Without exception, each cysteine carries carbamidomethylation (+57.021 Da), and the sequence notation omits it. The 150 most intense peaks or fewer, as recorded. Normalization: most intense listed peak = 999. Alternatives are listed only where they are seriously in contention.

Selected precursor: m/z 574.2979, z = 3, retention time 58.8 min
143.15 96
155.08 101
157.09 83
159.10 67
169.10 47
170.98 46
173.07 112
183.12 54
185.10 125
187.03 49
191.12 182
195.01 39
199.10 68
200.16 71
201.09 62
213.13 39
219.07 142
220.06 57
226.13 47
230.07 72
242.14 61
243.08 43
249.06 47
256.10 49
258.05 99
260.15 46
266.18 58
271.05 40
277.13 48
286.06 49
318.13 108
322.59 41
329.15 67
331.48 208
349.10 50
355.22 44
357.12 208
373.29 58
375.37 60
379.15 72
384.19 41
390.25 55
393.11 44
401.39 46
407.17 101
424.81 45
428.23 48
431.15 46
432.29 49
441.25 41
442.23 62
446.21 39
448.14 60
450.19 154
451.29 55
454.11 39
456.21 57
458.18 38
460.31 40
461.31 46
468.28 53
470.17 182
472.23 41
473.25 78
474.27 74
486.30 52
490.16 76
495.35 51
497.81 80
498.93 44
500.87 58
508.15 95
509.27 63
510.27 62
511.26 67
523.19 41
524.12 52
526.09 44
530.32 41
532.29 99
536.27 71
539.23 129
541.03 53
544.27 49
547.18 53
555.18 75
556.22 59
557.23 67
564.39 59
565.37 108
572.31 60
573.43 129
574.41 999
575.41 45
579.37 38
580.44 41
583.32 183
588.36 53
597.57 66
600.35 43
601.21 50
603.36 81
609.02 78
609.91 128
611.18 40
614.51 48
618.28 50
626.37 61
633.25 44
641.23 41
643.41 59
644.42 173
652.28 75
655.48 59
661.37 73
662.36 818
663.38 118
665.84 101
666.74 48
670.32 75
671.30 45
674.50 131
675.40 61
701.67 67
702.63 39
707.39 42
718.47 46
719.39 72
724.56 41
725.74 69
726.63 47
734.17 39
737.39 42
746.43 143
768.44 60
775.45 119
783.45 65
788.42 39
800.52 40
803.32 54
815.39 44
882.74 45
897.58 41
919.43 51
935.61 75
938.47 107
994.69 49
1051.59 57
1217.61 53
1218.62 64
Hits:
1. EAPCVLIYIPDGHTK(+8)	99%
PTMs: a heavy SILAC label on K15
Chemical formula: C71[13C]6H121N17[15N]2O23S
Theoretical neutral mass: 1719.8745 Da
Matched intensity: 21%
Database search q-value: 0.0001
Measured neutral mass: 1719.872 Da
Peaks accounted for: 155.08: y1 | 256.10: y2 | 450.19: y4 | 565.37: y5 | 662.36: y6 | 775.45: y7 | 938.47: y8 | 1051.59: y9 | 583.32: y10++ | 458.18: b4 | 557.23: b5 | 670.32: b6 | 783.45: b7 | 432.29: y4-H2O | 183.12: b2-H2O | 539.23: b5-H2O | 652.28: b6-H2O | 173.07: a2 | 451.29: y4 M+1 | 663.38: y6 M+1

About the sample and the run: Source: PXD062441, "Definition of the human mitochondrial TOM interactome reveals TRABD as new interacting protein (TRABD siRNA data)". Derived from Homo sapiens. Conditions of this sample: strain: HEK293 Flp-In T-REx; material: whole cell lysate; medium: SILAC DMEM high glucose with 10% dialyzed FBS; time: 72 h after siRNA transfection; silac mix: TRABD siRNA versus non-targeting siRNA. Digestion was done with trypsin. Fragment spectra were generated by HCD and measured on Orbitrap Ascend. Fragment tolerance: 0.5 m/z.